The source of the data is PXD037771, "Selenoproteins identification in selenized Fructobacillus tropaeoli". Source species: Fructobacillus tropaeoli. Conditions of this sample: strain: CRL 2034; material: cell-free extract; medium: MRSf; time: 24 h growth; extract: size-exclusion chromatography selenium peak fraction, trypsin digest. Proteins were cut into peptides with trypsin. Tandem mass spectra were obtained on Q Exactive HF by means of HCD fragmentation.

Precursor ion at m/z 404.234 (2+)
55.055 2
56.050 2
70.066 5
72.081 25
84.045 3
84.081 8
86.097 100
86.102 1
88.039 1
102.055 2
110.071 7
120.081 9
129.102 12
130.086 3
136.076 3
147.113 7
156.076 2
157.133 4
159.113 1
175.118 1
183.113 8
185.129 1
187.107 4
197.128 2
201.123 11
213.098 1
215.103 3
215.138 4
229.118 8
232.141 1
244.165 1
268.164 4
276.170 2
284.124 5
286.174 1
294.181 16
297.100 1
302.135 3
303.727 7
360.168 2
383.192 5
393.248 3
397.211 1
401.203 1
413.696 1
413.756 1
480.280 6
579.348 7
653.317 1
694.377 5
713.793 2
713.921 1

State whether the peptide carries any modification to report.
No modification to report.

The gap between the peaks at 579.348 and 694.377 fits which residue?
Measured gap 115.029 versus residue mass 115.027: a match to aspartate (D).

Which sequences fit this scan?
LDATLFK, 0.99

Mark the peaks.
- K-NH3 immonium, 84.081
- L/I immonium, 86.097
- D immonium, 88.039
- F immonium, 120.081
- y(1)-H2O, 129.102
- y(1)-NH3, 130.086
- y(1), 147.113
- TL-H2O internal, 197.128
- a(2), 201.123
- TL internal, 215.138
- b(2), 229.118
- ATL-H2O internal, 268.164
- y(2)-H2O, 276.170
- ATL internal, 286.174
- y(2), 294.181
- b(4)-H2O, 383.192
- b(4), 401.203
- y(5), 579.348
- y(6), 694.377

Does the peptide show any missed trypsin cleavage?
No missed cleavages.